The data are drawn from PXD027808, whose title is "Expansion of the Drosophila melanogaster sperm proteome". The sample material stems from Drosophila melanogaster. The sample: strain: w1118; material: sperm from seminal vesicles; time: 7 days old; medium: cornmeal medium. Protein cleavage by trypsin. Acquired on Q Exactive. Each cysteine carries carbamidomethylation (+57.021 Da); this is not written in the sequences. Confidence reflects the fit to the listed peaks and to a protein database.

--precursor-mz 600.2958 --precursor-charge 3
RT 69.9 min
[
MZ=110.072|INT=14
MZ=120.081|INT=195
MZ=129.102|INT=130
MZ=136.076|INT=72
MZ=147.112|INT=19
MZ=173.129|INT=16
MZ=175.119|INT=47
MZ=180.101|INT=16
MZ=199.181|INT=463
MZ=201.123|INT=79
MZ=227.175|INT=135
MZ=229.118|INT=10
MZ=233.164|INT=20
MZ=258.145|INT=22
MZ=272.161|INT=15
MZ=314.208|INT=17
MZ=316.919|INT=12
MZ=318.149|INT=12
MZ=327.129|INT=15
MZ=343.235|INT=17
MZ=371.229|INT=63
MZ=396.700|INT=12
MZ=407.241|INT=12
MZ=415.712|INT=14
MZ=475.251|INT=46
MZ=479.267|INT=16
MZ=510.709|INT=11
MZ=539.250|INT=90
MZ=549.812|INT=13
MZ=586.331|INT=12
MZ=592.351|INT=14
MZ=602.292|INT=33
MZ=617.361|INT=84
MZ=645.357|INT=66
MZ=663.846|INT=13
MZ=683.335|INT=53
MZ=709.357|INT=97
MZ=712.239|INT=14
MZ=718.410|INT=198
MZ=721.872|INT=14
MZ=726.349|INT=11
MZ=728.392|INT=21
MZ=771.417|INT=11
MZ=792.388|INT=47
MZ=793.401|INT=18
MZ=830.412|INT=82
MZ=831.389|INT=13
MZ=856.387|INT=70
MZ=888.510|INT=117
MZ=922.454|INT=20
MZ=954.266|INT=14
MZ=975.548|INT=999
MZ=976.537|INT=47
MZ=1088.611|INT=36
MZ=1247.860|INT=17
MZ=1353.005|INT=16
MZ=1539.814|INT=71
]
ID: DIKPDNFLM(ox)GLGTM(ox)SK
ID confidence: 0.90
Modified residues: oxidation on M9 and oxidation on M14; Monoisotopic mass: 1797.8641 Da; Backbone bonds with an ion: 7 of 15; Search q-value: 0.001; Protein match: non-specific serine/threonine protein kinase (Dmel\CG2577, Q9VYN5); Protein positions: 136-151; Observed mass: 1797.866 Da
Assigned peaks: 120.081 is imm(F) | 129.102 is y1-H2O | 147.112 is y1 | 201.123 is a2 | 229.118 is b2 | 415.712 is b7 2+ | 475.251 is y5-CH4SO | 539.250 is y5 | 645.357 is y7-CH4SO | 683.335 is b6 | 709.357 is y7 | 792.388 is y8-CH4SO | 830.412 is b7 | 856.387 is y8